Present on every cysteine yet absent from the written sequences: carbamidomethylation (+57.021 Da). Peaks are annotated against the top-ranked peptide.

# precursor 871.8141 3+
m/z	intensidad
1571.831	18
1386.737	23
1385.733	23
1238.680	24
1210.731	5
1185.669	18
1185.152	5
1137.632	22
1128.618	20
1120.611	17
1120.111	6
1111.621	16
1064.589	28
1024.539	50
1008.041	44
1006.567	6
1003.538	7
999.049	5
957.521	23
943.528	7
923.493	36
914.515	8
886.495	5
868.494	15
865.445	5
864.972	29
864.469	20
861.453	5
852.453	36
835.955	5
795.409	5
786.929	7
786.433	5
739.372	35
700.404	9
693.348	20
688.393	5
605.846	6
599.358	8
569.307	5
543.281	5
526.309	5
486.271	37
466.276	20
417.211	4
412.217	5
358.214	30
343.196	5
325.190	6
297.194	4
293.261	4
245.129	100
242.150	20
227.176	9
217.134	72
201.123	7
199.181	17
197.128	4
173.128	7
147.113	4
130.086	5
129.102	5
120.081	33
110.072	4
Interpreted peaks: y1 +K (147.113), y3 +RY (466.276), y6 +SAD (739.372), y7 +L (852.453), y8 +A (923.493), y9 +T (1024.539), y10 +L (1137.632), y10(2+) (569.307), y11 +T (1238.680), y12 +F (1385.733), y14 +SV (1571.831), y14(2+) (786.433), y15(2+) +V (835.955), y16(2+) +G (864.469), y18(2+) +SV (957.521), y19(2+) +T (1008.041), y20(2+) +L (1064.589), y21(2+) +Q (1128.618), y22(2+) +I (1185.152), b2 +PF (245.129), b3 +I (358.214), b4 +Q (486.271), b5 +L (599.358), b6 +T (700.404), b8 +SV (886.495), b9 +G (943.528), y1-H2O (129.102), y1-NH3 (130.086), y10-NH3 (1120.611), y19-H2O(2+) (999.049), y21-NH3(2+) (1120.111), b8-H2O (868.494), b11-H2O (1111.621), a2 (217.134), internal LS-CO (173.128), internal LS (201.123), internal IQ (242.150), internal QLT (343.196), imm F (120.081), y14(2+) M+1 (786.929), y16(2+) M+1 (864.972), y12 M+1 (1386.737)
Leading candidate: PFIQLTSVGVSVFTLTALSADRYK
Reliability: high, 99%
Molecular formula: C121H193N29O35 | Mass error: -0.4 ppm | Protein match: Gastrin-releasing peptide receptor (GRPR, P30550) | Position in protein: 117-140 | Precursor neutral mass: 2612.420 Da

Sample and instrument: Material from Homo sapiens was analysed. MS/MS fragmentation: HCD.